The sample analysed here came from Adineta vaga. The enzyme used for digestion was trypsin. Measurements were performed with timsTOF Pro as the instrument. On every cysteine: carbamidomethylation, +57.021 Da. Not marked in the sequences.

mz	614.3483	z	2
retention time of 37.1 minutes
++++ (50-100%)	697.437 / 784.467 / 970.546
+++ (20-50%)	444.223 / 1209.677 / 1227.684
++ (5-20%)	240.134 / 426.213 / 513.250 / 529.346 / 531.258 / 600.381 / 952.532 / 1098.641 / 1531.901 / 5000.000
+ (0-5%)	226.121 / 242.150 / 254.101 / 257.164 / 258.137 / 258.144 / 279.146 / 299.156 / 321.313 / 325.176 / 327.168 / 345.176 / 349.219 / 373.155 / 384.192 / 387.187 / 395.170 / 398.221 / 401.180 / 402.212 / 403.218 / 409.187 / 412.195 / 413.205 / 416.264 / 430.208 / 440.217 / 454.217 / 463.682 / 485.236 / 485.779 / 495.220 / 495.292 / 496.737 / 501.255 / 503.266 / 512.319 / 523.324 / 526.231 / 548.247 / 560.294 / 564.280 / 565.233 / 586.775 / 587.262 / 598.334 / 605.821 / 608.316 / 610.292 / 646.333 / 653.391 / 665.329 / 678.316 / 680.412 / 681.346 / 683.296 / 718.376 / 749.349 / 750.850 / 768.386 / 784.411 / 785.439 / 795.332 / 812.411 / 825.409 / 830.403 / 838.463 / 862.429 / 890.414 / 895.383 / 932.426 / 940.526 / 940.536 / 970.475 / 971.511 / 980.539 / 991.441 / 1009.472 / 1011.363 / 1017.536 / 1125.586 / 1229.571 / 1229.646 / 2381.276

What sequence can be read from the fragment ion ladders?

Precursor at m/z 614.3483 and 2+, hence neutral mass 1226.682 Da.

y series, C-terminal end first, starting from the mass of water plus a proton (19.018):
y? 416.264: +397.246 = a gap, left open
y? 529.346: +113.082 = L/I
y? 600.381: +71.035 = A
y? 697.437: +97.056 = P
y? 784.467: +87.030 = S
y? 970.546: +186.079 = W
y? 1098.641: +128.095 = K
From the end of the y ladder to the whole peptide (MH+): 129.05 = E

b ladder from the N-terminus, baseline proton = 1.007:
b2 258.144: +257.137 = a gap (could be E + K, or R + T, in either order)
b3 444.223: +186.079 = W
b4 531.258: +87.035 = S

So far the sequence reads EKWSPAL{397.246}, with masses in place of the unread parts. Any L could be I.

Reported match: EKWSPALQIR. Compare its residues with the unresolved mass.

QIR accounts for the 397.246 gap (calc. 397.244).
Total: 1226.677 Da calculated, 1226.682 Da from the precursor.

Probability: 0.99
Ions assigned: {"b2-H2O+": 240.13, "int LQ": 242.15, "b2+": 258.14, "y6++": 349.22, "int KWS": 402.21, "y3+": 416.26, "b3-H2O+": 426.21, "b3+": 444.22, "y8++": 485.78, "y4-NH3+": 512.32, "b4-H2O+": 513.25, "int PALQI": 523.32, "y4+": 529.35, "b4+": 531.26, "y5+": 600.38, "b5-H2O+": 610.29, "y6-NH3+": 680.41, "b6-H2O+": 681.35, "y6+": 697.44, "y7+": 784.47, "y8-H2O+": 952.53, "y8+": 970.55, "y9+": 1098.64, "parent+": 1227.68}